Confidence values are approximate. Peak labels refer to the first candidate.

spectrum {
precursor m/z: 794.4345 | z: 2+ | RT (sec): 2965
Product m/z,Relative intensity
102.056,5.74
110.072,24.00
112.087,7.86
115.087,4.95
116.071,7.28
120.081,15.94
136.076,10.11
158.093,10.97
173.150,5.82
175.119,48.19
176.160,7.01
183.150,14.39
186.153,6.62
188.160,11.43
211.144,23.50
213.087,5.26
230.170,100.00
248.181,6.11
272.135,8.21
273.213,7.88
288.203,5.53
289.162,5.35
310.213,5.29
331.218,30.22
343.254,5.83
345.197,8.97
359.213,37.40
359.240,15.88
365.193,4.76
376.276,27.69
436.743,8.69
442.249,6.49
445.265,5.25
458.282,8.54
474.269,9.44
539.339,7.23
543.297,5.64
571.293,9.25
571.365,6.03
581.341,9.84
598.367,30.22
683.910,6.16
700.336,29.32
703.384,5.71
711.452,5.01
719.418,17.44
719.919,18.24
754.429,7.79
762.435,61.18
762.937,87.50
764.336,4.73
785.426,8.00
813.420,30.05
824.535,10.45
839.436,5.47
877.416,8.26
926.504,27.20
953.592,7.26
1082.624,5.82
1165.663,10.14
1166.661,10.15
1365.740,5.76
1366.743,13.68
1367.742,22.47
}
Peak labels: 102.06 imm E, 112.09 imm R-NH3, 158.09 y1-NH3+, 175.12 y1+, 230.17 cleaved tag, 272.14 y2-NH3+, 289.16 y2+, 310.21 int PLV, 331.22 a1+, 359.21 b1+, 442.25 b2-CH4SO+, 571.29 b3-CH4SO+, 581.34 y5-NH3+, 598.37 y5+, 700.34 b4-CH4SO+, 711.45 y6+, 762.44 p-CH4SO++, 762.94 p-CH4SO++ 13C, 764.34 b4+, 785.43 p-H2O++, 813.42 b5-CH4SO+, 824.54 y7+, 877.42 b5+, 926.50 b6-CH4SO+, 1082.62 y9+, 1165.66 y10-CH4SO+, 1166.66 y10-CH4SO+ 13C
Sequence: (tmt)-EM(ox)EELIPLVNR (prob. 99%)
PTMs: a TMT 6/10/11-plex tag on the N-terminus and oxidation on M2
Calculated mass: 1586.8541 Da
Bond coverage: 7 of 10
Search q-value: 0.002
Protein match: Dynamin-3 (Dnm3, Q8BZ98)
Precursor neutral mass: 1586.854 Da

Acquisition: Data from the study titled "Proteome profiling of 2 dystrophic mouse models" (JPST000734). Organism(s): Mus musculus. Sample details: strain: C57BL/6 background; material: tibialis anterior muscle; health: mixed: healthy and Duchenne muscular dystrophy models; time: 16 weeks of age; multiplexed genotypes: wild type, mdx, mdx52 (3 mice each); fraction: IEF fraction 30. The digesting enzyme was trypsin. Spectra were recorded on Q Exactive using HCD fragmentation.